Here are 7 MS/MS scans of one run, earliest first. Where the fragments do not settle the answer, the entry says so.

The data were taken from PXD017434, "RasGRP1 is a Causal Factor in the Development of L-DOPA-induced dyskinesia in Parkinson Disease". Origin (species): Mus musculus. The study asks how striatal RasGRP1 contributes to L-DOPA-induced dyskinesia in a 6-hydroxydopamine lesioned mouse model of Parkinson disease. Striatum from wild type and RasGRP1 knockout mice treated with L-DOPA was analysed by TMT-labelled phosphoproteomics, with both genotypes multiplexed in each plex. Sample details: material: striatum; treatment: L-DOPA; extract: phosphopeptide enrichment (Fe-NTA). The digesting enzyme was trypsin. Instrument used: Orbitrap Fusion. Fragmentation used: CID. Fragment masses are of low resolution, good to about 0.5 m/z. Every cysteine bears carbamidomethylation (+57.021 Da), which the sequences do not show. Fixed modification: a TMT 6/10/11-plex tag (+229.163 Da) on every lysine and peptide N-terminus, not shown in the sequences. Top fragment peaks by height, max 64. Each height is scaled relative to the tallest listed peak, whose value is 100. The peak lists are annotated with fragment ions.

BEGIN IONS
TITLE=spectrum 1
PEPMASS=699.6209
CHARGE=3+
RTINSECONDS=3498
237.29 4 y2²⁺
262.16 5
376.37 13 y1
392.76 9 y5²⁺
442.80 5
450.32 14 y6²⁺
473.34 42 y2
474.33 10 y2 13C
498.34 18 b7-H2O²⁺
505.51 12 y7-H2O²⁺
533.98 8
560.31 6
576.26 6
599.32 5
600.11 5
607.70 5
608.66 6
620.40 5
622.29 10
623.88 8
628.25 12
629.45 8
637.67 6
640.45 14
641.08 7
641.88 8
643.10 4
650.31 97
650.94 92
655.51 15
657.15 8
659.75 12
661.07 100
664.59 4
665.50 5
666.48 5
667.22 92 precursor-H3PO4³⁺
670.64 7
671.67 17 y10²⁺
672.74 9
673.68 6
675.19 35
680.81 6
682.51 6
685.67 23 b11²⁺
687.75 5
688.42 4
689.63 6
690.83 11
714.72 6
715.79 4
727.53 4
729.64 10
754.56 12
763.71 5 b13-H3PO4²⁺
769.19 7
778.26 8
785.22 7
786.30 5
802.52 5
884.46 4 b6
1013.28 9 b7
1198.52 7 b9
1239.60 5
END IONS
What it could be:
* GDDAS(ph)EEGQN(deam)GS(ph)SPK | 75%
* none of these | 25%

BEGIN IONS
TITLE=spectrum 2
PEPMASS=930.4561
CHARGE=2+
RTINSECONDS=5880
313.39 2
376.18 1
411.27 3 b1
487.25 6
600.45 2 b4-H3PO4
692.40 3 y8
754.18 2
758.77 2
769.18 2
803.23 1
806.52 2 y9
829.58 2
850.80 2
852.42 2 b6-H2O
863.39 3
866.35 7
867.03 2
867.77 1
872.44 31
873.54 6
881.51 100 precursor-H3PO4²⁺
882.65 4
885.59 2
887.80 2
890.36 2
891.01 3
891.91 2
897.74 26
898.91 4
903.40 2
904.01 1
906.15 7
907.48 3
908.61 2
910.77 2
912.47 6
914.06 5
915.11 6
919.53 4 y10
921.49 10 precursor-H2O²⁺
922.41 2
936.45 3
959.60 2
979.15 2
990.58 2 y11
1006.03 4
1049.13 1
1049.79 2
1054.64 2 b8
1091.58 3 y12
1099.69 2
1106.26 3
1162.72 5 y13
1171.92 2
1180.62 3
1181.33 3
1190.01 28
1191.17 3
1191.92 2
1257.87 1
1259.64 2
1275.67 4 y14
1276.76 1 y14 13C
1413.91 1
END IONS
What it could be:
* T(ph)SSIATALNTSGAGGSR | 40%
* TSS(ph)IATALNTSGAGGSR | 40%
* TS(ph)SIATALNTSGAGGSR | 20%

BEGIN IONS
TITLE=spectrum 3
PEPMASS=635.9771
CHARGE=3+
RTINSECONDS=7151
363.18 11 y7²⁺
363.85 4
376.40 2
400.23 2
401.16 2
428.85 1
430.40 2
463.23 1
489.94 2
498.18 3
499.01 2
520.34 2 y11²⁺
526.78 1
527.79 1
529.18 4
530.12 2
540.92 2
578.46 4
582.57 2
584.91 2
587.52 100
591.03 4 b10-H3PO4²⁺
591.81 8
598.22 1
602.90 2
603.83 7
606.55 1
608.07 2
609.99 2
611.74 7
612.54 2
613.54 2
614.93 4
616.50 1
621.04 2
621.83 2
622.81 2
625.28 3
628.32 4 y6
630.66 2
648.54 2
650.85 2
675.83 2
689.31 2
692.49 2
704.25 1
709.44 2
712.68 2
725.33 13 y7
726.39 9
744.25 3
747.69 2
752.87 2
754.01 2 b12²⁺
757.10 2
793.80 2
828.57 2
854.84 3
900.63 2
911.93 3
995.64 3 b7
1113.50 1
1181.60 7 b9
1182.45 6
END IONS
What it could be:
* S(ph)LELN(deam)GAGEPVEGAPR | 90%

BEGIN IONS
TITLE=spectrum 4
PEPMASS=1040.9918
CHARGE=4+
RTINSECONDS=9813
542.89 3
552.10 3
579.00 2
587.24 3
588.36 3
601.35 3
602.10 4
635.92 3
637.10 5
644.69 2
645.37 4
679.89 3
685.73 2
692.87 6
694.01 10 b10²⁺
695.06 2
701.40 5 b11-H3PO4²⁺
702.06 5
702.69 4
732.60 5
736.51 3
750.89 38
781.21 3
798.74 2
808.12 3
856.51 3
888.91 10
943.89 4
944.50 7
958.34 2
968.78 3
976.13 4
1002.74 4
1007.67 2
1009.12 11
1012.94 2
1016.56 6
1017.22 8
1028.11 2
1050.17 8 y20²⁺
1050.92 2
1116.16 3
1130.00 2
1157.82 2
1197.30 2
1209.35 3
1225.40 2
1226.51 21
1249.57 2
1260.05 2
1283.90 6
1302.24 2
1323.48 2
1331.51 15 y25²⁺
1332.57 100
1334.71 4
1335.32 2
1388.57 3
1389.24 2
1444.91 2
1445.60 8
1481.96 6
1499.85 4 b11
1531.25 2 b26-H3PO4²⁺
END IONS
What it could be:
* RLS(ph)DSSFVANLPN(deam)GYMPDLQRPESSSSSPASPATER | 75%
* none of these | 25%

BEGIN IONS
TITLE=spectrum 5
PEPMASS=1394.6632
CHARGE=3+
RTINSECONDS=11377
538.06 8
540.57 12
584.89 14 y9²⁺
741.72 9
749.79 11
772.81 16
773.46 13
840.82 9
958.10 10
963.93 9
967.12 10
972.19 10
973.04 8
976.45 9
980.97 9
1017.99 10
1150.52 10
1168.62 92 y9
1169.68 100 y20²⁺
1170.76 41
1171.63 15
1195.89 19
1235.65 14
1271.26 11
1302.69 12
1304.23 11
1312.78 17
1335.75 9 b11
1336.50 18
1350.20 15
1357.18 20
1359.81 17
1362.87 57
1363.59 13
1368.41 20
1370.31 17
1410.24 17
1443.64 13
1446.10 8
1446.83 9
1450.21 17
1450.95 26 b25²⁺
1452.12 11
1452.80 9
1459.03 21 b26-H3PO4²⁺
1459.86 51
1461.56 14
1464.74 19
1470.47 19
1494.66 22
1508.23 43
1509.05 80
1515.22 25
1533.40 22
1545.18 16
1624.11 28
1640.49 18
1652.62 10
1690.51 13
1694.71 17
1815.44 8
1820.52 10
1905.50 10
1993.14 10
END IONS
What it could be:
* GHDLSPLASDILTNT(ph)SGSMDEGDDYLPPTTPAVEK | 20%
* GSSEAS(ph)PSRDASPGGPGGPGFASTDISM(ox)YTLSRDPSK at M+1 | 10%
* GSS(ph)EASPSRDASPGGPGGPGFASTDISM(ox)YTLSRDPSK at M+1 | 5%
* GS(ph)SEASPSRDASPGGPGGPGFASTDISM(ox)YTLSRDPSK at M+1 | 5%
* none of these | 60%

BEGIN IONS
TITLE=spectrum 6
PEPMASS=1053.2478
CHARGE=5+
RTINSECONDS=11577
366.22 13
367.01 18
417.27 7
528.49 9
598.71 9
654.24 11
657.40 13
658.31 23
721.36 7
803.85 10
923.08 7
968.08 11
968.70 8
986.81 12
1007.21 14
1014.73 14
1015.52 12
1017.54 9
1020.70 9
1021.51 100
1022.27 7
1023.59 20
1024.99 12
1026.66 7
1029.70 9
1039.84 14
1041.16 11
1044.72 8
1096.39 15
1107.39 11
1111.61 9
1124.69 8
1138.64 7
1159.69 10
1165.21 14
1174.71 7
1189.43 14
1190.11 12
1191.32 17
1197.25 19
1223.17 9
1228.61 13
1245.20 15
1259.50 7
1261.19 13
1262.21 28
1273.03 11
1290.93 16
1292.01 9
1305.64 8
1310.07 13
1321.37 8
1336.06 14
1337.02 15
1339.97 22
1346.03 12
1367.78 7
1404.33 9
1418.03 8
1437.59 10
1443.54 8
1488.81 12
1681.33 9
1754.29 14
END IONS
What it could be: no peptide assigned

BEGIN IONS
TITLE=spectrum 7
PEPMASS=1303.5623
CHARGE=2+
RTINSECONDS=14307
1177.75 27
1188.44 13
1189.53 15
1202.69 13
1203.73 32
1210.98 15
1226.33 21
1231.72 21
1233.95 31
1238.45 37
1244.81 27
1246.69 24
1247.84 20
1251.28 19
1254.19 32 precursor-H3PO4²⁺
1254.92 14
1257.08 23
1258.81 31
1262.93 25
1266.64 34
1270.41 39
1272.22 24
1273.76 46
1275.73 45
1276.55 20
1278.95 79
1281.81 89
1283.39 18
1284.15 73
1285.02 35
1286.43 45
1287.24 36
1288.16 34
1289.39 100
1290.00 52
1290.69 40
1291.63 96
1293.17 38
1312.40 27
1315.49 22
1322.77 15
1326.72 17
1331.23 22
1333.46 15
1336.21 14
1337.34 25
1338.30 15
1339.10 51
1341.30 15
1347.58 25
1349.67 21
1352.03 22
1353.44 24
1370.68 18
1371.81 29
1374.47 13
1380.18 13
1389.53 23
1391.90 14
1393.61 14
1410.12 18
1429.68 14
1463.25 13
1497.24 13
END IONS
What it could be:
* ES(ph)PDGSYTEEQSQESEHK at M+1 | 15%
* ESPDGSYTEEQ(deam)SQES(ph)EHK | 15%
* ESPDGSYTEEQSQ(deam)ES(ph)EHK | 15%
* none of these | 55%